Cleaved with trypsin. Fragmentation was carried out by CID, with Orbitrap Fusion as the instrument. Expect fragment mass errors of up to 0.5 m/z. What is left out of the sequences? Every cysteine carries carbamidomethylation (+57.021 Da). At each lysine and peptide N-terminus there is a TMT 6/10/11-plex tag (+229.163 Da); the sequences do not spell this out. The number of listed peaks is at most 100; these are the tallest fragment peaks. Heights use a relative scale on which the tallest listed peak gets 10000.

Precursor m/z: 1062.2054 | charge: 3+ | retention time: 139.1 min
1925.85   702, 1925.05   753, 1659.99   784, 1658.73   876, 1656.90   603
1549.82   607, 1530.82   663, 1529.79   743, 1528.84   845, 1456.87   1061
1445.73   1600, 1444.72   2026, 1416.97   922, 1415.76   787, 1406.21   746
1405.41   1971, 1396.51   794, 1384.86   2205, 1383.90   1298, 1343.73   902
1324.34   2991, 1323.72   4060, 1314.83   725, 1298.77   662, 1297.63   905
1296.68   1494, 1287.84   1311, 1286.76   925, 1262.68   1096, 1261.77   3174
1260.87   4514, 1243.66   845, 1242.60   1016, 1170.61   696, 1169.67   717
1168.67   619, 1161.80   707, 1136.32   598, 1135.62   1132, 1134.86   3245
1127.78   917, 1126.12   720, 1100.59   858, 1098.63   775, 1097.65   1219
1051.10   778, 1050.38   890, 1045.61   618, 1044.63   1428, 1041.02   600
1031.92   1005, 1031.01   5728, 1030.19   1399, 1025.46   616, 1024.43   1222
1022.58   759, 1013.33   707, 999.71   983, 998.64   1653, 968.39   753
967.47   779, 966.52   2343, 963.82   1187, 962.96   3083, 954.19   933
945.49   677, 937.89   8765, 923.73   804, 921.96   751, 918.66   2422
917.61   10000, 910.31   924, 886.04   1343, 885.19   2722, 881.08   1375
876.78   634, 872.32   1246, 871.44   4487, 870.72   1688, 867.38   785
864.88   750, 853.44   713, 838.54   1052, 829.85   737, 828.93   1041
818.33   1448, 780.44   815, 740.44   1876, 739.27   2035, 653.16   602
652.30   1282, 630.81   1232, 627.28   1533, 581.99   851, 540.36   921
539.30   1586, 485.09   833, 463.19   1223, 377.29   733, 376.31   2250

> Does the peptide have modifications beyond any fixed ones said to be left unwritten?
Yes. The peptide carries the following: oxidation on M1 and oxidation on M23.

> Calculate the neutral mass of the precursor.
In daltons, 3183.594, from (m/z − 1.00728) × 3.

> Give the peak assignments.
y1 376.31
y2 463.19
y4 739.27
b6 818.33
y5 838.54
y13²⁺ 864.88
b15²⁺ 871.44
b7 917.61
b7 iso1 918.66
y15-H2O²⁺ 954.19
y15²⁺ 962.96
y6 998.64
y6 iso1 999.71
y7 1127.78
y18²⁺ 1134.86
b9 1161.80
y8 1242.60
y8 iso1 1243.66
b10 1260.87
b10 iso1 1261.77
y9 1343.73
y10 1444.72
y10 iso1 1445.73
b12 1456.87
y15 1925.05
y15 iso1 1925.85

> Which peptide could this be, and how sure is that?
1) M[+15.9949]GAVDVVPFVPVANVTTDECVEM[+15.9949]SK | 99%

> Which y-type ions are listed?
y1, y2, y4, y5, y6, y7, y8, y9, y10, y13, y15 and y18.

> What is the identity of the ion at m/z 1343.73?
m/z 1343.73 = y9; the last 9 residues (TDECVEMSK), charge 1+.

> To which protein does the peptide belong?
Formimidoyltransferase-cyclodeaminase (PAPYR_10839, A0ABQ8U6W1), residues 85 to 109.

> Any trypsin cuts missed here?
No.